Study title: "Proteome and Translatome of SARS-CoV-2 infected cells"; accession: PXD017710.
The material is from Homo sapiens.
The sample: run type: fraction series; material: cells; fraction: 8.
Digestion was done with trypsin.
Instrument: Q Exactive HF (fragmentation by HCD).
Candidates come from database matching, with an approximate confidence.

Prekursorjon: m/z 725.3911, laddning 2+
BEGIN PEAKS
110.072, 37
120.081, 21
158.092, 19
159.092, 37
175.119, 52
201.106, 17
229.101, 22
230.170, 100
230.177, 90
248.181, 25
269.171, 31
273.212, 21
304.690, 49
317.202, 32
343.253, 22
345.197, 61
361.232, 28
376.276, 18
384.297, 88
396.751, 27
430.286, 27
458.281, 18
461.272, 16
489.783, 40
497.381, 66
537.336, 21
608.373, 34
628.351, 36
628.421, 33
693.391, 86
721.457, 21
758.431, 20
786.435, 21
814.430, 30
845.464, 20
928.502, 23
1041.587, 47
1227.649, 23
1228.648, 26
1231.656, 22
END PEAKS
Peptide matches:
1. (+229.16)-DLM(+15.99)SWINGIR (0.99)
Calculated monoisotopic mass: 1448.7649 Da; Protein match: Spectrin alpha chain, non-erythrocytic 1 (SPTAN1, Q13813); Location: 1350-1359; Stretches of unproven order: W5-I9
Peak assignments: y1-NH3 158.092 | imm W 159.092 | y1 175.119 | intact tag 230.170 | a1 317.202 | b1 345.197 | a2 430.286 | b2 458.281 | b4-CH4SO 628.351 | parent-CH4SO^2+ 693.391 | y6 758.431 | b5-CH4SO 814.430 | y7 845.464 | y8-CH4SO 928.502 | y9-CH4SO 1041.587